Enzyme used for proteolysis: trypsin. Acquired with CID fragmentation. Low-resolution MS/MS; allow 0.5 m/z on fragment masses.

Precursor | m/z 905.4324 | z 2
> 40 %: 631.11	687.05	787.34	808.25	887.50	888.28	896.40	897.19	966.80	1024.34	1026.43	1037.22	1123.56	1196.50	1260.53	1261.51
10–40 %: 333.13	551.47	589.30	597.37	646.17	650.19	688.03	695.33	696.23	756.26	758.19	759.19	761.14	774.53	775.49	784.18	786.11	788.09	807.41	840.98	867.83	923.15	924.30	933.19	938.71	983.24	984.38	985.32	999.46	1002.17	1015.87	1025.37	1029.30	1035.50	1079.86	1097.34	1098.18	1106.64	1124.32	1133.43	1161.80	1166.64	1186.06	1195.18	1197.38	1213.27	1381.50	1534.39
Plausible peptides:
1) EC(cam)FLHVTDLAQYGTR, very high
Calculated mass: 1808.8516 Da | Error: -0.7 ppm | Share of listed intensity explained: 40%
Annotated peaks: y3 (333.13); b5 (687.05); y6 (695.33); a6 (758.19); y13 2+ (761.14); b6 (786.11); y7 (808.25); y14 2+ (840.98); precursor-H2O 2+ (896.40); y8 (923.15); y8 M+1 (924.30); b8 (1002.17); y9 (1024.34); y9 M+1 (1025.37); b9-H2O (1097.34); b9-H2O M+1 (1098.18); y10 (1123.56); y11 (1260.53); y11 M+1 (1261.51); b13 (1534.39)